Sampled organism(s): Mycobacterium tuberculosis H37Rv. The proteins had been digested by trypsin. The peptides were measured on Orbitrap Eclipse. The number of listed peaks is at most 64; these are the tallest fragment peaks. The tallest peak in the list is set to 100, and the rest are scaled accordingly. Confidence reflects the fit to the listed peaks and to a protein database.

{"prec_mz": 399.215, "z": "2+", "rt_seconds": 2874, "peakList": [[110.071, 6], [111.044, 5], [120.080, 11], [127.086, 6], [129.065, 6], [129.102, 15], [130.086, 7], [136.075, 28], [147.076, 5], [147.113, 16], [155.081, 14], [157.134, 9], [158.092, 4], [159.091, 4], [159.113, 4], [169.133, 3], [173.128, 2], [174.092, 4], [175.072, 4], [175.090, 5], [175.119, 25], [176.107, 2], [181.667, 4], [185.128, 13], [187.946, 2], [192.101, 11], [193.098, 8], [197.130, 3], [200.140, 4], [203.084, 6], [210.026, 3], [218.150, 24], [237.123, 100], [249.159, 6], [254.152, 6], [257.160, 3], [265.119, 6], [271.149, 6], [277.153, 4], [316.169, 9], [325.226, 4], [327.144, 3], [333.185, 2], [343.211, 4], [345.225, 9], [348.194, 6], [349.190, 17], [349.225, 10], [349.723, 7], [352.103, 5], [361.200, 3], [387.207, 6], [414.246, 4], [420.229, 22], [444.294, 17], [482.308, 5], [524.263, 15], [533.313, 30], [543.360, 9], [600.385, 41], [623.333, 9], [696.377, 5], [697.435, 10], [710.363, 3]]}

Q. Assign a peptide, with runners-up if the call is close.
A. TYLAMAK
Probability correct: 99%

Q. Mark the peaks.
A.
| m/z | ion |
|---|---|
| 237.12 | a2 |
| 533.31 | y5 |
| 136.08 | Imm-Y |
| 218.15 | y2 |
| 420.23 | y4 |
| 349.19 | y3 |
| 147.11 | y1 |
| 129.10 | y1-H2O |
| 316.17 | internal LAM |
| 130.09 | y1-NH3 |
| 265.12 | b2 |
| 387.21 | internal LAMA |
| 348.19 | internal YLA |
| 696.38 | y6 |
| 200.14 | y2-H2O |

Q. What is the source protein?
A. PhoH-like protein (Rv2368c, P9WIA3), residues 157 to 163.